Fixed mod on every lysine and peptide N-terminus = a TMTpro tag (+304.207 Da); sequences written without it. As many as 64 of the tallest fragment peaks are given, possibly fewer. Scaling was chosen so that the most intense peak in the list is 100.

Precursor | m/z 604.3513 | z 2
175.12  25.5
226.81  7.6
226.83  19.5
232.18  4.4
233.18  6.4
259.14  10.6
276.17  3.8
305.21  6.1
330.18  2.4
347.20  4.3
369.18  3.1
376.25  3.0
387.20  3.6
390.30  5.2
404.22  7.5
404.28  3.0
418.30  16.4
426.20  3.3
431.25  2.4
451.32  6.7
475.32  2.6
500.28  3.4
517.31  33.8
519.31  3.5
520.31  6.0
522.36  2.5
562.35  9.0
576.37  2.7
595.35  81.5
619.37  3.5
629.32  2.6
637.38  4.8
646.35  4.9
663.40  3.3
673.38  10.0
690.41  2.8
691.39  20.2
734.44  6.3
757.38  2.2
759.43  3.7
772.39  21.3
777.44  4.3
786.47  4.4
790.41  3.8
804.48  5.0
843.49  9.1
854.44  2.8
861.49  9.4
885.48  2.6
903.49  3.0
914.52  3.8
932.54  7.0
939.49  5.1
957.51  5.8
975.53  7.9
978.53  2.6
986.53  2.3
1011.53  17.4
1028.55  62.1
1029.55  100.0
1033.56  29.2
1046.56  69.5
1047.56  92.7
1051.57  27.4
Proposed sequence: SLADIQTR
Confidence: 0.70
Alternative assignments: LSADIQTR, 0.30
These differ by one swap of neighbours.
Peak labels under the best match: 175.12: y1+, 259.14: y2-NH3+, 276.17: y2+, 305.21: intact tag, 387.20: y3-NH3+, 404.22: y3+, 500.28: y4-NH3+, 517.31: y4+, 576.37: b3+, 595.35: precursor-H2O++, 663.40: a4+, 673.38: b4-H2O+, 691.39: b4+, 786.47: b5-H2O+, 804.48: b5+, 914.52: b6-H2O+, 932.54: b6+

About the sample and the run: Protein digestion was performed with trypsin. The instrument in this experiment was Orbitrap Fusion Lumos.